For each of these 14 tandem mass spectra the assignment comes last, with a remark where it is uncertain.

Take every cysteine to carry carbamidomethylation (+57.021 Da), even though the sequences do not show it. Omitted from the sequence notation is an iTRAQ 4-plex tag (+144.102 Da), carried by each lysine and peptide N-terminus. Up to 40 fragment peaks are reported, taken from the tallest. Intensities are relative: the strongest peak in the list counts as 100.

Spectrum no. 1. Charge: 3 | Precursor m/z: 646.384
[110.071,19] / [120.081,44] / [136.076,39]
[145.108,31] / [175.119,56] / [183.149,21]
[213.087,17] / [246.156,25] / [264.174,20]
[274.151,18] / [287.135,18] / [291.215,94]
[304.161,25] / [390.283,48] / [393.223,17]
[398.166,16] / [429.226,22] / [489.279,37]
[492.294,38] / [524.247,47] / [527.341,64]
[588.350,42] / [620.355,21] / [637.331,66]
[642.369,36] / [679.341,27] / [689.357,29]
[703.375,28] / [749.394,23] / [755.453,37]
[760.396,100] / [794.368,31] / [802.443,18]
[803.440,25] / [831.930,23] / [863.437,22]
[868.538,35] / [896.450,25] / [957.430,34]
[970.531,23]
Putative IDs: not identified

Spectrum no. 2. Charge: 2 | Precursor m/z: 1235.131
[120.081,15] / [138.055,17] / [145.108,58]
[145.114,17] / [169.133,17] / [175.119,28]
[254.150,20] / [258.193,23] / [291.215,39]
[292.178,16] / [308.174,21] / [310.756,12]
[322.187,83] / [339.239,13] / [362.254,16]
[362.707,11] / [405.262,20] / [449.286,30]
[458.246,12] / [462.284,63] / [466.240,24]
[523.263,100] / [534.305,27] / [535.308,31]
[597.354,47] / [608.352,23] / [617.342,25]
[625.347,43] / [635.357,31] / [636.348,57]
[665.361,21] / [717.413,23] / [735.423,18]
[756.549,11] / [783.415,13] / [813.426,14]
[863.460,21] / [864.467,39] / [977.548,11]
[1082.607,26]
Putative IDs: no peptide assigned

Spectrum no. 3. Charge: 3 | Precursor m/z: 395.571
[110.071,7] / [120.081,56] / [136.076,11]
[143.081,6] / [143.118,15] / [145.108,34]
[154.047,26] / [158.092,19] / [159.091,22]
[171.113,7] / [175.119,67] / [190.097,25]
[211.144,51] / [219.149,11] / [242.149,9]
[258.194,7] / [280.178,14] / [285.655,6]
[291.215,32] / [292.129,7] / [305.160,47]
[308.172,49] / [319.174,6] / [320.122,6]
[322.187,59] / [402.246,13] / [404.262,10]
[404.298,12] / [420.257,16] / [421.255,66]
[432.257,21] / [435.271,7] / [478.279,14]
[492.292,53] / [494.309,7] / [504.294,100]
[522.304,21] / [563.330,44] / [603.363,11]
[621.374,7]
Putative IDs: not identified

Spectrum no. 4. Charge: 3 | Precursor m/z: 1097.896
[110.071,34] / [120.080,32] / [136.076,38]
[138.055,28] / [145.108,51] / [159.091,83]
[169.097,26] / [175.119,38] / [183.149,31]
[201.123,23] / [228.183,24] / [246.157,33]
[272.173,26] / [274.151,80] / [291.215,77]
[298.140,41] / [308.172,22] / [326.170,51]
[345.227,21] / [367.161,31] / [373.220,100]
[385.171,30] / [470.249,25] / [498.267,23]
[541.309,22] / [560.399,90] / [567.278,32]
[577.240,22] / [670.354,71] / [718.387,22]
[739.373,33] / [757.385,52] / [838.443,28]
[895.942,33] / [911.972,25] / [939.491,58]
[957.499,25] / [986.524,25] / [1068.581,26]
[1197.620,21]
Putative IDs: unidentified

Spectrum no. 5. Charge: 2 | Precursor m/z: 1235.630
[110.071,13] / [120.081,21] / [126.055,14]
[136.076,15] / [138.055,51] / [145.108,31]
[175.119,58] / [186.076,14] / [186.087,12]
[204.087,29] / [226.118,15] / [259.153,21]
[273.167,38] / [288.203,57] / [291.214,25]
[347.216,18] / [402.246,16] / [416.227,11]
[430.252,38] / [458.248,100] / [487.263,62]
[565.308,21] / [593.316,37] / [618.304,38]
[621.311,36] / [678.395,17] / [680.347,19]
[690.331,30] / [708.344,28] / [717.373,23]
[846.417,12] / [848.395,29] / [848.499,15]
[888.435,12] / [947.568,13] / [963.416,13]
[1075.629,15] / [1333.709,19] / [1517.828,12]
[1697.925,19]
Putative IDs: unassigned

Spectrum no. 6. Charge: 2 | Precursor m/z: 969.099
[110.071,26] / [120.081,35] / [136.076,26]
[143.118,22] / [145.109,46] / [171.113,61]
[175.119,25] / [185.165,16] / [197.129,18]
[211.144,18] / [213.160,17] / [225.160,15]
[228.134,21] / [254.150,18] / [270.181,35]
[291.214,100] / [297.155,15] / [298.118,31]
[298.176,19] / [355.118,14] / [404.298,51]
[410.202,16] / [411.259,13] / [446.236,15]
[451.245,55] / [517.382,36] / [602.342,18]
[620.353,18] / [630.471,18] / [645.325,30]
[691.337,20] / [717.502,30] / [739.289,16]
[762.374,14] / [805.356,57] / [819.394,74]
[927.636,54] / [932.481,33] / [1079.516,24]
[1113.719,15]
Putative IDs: no reliable match

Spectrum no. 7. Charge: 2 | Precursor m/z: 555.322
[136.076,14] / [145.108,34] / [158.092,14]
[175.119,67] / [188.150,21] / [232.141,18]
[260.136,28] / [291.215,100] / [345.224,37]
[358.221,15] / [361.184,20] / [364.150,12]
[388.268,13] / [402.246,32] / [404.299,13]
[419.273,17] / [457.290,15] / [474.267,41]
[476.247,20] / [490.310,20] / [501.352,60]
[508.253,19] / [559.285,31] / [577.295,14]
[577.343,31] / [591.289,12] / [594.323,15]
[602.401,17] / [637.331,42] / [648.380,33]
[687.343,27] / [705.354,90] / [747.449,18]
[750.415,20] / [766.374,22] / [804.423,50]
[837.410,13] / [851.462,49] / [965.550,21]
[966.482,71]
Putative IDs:
* SFETPLK | 85%
Monoisotopic mass: 1108.6372 Da; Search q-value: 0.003
Peak identities: y1 = 291.215, y3 = 501.352, cleaved tag = 145.108, b3 = 508.253, b1 = 232.141, y4 = 602.401, y2 = 404.299, b4-18 = 591.289

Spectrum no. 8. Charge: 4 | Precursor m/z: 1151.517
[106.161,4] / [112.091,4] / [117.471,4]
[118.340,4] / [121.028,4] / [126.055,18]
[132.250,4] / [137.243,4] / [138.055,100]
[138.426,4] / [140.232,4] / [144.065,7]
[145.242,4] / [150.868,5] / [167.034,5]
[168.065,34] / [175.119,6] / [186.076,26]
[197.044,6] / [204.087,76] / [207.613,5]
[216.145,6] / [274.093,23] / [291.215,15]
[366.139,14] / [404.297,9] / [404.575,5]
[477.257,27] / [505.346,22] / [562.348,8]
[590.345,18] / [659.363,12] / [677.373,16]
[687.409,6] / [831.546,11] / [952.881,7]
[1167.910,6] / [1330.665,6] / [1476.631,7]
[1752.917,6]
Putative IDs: none found

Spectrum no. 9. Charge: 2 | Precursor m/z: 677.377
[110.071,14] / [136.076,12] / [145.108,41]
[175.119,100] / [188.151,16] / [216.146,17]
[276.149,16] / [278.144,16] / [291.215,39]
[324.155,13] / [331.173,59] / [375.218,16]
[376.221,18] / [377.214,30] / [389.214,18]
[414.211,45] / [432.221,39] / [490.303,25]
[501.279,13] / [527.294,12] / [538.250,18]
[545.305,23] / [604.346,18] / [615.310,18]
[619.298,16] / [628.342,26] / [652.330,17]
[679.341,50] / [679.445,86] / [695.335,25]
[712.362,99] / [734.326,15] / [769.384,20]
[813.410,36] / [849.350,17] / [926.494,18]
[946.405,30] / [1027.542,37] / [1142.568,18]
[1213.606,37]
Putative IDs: none found

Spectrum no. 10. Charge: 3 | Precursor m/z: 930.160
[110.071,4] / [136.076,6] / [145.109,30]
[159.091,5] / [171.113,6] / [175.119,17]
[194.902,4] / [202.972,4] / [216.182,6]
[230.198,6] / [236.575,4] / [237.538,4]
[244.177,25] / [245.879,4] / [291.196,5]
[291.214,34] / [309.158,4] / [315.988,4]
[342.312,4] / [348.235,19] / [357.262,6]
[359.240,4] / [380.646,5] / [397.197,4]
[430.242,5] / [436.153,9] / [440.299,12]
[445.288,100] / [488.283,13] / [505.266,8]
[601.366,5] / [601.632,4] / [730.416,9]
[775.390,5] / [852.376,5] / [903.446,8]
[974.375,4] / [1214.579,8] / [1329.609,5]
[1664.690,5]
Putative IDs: unidentified

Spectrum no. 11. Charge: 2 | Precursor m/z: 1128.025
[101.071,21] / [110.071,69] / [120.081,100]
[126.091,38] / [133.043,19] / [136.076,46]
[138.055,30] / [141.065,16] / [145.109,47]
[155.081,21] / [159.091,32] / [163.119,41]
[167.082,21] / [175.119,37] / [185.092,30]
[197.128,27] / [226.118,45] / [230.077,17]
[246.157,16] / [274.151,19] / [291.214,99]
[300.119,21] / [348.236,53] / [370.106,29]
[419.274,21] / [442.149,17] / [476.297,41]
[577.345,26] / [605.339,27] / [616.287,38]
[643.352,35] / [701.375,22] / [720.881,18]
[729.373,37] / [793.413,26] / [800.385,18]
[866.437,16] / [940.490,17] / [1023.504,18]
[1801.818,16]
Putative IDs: no peptide assigned

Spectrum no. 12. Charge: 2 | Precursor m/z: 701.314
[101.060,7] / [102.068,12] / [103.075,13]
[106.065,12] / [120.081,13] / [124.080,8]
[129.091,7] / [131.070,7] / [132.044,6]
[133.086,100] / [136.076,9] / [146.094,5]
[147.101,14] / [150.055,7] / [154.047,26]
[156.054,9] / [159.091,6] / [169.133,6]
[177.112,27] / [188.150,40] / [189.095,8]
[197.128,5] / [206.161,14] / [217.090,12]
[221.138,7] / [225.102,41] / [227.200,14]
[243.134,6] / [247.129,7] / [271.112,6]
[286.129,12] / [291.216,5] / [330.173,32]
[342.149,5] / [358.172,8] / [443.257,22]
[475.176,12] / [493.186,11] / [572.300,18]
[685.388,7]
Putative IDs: unidentified

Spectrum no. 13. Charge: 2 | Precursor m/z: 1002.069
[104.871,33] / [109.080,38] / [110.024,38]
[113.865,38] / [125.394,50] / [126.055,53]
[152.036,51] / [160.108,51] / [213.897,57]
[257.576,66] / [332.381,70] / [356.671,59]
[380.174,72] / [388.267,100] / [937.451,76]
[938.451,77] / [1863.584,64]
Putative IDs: no peptide assigned

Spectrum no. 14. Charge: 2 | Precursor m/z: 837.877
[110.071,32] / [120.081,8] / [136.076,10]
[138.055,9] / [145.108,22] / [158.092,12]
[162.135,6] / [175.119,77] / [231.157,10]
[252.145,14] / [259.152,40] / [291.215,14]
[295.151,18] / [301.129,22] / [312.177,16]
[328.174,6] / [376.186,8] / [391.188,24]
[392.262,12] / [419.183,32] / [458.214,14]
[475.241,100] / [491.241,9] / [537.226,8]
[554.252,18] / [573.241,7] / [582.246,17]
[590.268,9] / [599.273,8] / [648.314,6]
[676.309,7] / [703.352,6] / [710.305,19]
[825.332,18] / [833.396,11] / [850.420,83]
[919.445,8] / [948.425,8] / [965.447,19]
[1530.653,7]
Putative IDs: no peptide assigned

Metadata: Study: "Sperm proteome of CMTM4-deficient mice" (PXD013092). The sample was taken from Mus musculus. Protein digestion was performed with trypsin. Mass spectrometer: Q Exactive.